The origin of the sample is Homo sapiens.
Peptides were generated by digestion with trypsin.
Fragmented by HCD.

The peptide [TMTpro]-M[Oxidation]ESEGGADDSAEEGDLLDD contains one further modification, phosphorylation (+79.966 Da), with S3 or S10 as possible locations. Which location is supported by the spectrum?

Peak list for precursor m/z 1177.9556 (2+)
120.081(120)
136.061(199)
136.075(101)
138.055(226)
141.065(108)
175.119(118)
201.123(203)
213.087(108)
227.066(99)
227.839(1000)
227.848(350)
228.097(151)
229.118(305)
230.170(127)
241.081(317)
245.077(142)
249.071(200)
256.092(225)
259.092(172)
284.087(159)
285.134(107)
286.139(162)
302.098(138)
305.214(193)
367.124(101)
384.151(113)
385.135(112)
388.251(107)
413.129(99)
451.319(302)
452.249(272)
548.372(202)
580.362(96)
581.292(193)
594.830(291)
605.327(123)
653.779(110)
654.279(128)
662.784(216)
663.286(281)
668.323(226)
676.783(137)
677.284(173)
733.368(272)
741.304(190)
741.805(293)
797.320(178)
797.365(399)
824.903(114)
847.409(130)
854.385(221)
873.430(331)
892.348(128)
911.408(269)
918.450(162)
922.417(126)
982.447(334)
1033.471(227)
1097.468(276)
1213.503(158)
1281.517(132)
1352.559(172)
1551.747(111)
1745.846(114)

With the modification on S10 there is a fit to b4 at 797.365, b7 at 982.447 and b8 at 1097.468; with it on S3 there is not. The site of modification is S10; the peptide is [TMTpro]-M[Oxidation]ESEGGADDS[Phospho]AEEGDLLDD.

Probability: 99%
Annotation:
797.365  b4
982.447  b7
1097.468  b8
733.368  b4-CH4SO
452.249  b1
911.408  b6
1033.471  b8-CH4SO
668.323  b3
854.385  b5
249.071  y2
581.292  b2
305.214  whole tag
1352.559  b11-H3PO4
286.139  int. GDL
918.450  b7-CH4SO
302.098  int. ADD
1281.517  b10-H3PO4
847.409  b6-CH4SO